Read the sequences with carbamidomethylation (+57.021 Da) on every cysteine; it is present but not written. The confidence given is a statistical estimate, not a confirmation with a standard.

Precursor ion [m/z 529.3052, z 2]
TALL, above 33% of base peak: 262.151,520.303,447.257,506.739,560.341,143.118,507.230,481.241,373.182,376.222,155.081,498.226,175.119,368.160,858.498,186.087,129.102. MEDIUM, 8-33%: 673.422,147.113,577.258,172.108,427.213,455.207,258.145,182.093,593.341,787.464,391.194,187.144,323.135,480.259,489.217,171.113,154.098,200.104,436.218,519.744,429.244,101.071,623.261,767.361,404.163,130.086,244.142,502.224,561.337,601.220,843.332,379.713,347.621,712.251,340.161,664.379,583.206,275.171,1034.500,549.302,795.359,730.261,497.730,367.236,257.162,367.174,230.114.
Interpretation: QAANLLATQK (confidence 99%)
Theoretical neutral mass: 1056.5928 Da; Error: +2.9 ppm; Share of listed intensity explained: 46%; Bond coverage: 8 of 9; Measured neutral mass: 1056.596 Da; Residues the ladder does not order: Q1-A2
Identified fragments:
ion	m/z
a(1)+	101.071
y(1)-H2O+	129.102
y(1)-NH3+	130.086
y(1)+	147.113
a(2)+	172.108
b(2)-H2O+	182.093
int AN	186.087
b(2)+	200.104
int TQ	230.114
y(2)-H2O+	257.162
y(2)-NH3+	258.145
y(2)+	275.171
b(4)-H2O+	367.174
b(4)-NH3+	368.160
y(3)+	376.222
y(4)-H2O+	429.244
y(4)+	447.257
b(5)-H2O+	480.259
b(5)-NH3+	481.241
prec-H2O++	520.303
y(5)+	560.341
b(6)-H2O+	593.341
b(7)-H2O+	664.379
y(6)+	673.422
y(7)+	787.464
y(8)+	858.498

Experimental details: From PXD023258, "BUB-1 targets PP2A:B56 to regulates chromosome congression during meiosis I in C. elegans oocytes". The sample material stems from Caenorhabditis elegans. Sample conditions: material: embryo extract; genotype: endogenous GFP-tagged BUB-1; treatment: GFP nanobody pull-down. Protease: trypsin. Instrument of acquisition: Q Exactive Plus.